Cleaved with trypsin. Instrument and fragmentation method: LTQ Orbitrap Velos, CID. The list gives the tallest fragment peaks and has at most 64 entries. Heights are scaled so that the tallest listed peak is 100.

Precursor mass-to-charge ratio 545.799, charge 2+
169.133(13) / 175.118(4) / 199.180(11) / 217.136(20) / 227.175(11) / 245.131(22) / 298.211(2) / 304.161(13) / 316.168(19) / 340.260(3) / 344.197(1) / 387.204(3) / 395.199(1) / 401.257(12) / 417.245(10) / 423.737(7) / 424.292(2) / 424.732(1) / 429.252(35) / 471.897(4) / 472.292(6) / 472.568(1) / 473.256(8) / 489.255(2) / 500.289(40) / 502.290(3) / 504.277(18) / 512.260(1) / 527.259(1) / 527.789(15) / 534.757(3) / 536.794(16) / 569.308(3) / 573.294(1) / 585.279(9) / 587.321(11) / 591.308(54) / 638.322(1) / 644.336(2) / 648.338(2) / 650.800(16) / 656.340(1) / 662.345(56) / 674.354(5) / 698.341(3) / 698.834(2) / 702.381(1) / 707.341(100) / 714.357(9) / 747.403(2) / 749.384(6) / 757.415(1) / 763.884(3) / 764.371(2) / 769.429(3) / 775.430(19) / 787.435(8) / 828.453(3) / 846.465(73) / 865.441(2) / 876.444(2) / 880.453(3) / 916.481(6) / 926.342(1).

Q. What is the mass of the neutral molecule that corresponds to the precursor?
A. By the relation M = (m/z − 1.00728) × 2, M is 1089.583 Da.

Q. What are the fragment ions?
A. 175.118 y1, 304.161 y2, 417.245 y3, 504.277 y4, 591.308 y5, 662.345 y6, 775.430 y7, 846.465 y8, 423.737 y8^2, 489.255 y9^2, 245.131 b2, 316.168 b3, 429.252 b4, 500.289 b5, 587.321 b6, 674.354 b7, 787.435 b8, 916.481 b9, 573.294 y5-18, 644.336 y6-18, 757.415 y7-18, 828.453 y8-18, 569.308 b6-18, 656.340 b7-18, 769.429 b8-18, 217.136 a2, 401.257 a4, 472.292 a5, 536.794 prec-18^2, 387.204 internal-MALA

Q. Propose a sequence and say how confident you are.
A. LMALASSLER (firm, 99%)